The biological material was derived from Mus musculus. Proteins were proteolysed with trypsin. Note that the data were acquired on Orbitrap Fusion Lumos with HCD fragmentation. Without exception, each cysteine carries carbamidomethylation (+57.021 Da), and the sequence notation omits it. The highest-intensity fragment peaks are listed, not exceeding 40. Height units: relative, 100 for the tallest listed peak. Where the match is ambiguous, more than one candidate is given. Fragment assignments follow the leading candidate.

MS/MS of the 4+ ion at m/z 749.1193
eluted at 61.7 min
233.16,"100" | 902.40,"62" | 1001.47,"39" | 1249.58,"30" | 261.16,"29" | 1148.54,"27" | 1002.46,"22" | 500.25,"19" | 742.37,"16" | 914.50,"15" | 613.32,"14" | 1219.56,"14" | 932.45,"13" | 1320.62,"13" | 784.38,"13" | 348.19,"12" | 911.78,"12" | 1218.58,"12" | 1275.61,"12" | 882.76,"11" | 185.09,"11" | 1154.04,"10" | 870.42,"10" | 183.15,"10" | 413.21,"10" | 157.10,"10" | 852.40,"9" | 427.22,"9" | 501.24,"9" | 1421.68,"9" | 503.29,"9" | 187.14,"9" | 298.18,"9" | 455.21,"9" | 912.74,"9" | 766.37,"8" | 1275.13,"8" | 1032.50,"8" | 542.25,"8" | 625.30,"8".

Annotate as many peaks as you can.
413.21 (y3 +HEK); 500.25 (y4 +S); 613.32 (y5 +L); 742.37 (y6 +E); 902.40 (y7 +C); 1001.47 (y8 +V); 501.24 (y8++); 1148.54 (y9 +F); 1249.58 (y10 +T); 625.30 (y10++); 1320.62 (y11 +A); 1421.68 (y12 +T); 932.45 (y16++); 1032.50 (y18++ +TV); 1154.04 (y20++ +DQ); 1218.58 (y21++ +E); 1275.13 (y22++ +L); 882.76 (y23+++ +P); 911.78 (y24+++ +S); 261.16 (b2 +FI); 348.19 (b3 +S); 766.37 (y13-H2O++); 784.38 (b7-H2O); 233.16 (a2); 157.10 (int. SP-CO); 185.09 (int. SP); 298.18 (int. ISP); 427.22 (int. SPLE); 455.21 (int. PLED)

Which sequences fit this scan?
  FISPLEDQTVKEGQTATFVCELSHEK (confidence 99%)